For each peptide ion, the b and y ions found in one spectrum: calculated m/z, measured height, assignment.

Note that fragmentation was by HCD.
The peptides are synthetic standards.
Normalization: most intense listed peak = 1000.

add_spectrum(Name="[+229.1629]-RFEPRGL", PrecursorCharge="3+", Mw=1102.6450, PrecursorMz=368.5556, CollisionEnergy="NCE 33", mass=[132.102,189.123,193.639,221.642,267.173,331.695,345.224,380.221,386.271,442.277,486.782,571.320,662.382,718.388,759.435], rel_int=[120,110,300,70,50,800,50,120,30,1000,10,40,20,70,10], label=["y1","y2","b1++","y4++","b2++","b3++","y3","b4++","b1","y4","b6++","y5","b3","y6","b4"])

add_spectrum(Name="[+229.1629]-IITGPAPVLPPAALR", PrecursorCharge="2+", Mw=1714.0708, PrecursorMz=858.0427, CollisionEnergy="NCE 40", mass=[175.119,288.203,343.254,359.240,456.338,467.298,527.330,557.386,614.407,624.383,711.460,737.467,782.497,836.535,879.550,933.588,978.619,1004.625,1091.703,1101.678,1158.699,1259.747,1372.831], rel_int=[310,30,1000,30,440,110,70,240,260,470,40,90,280,30,20,210,120,50,60,180,230,250,190], label=["y1","y2","b1","y3","b2","y9++","y5","b3","b4","y6","b5","y7","b6","y8","b7","y9","b8","y10","b9","y11","y12","y13","y14"])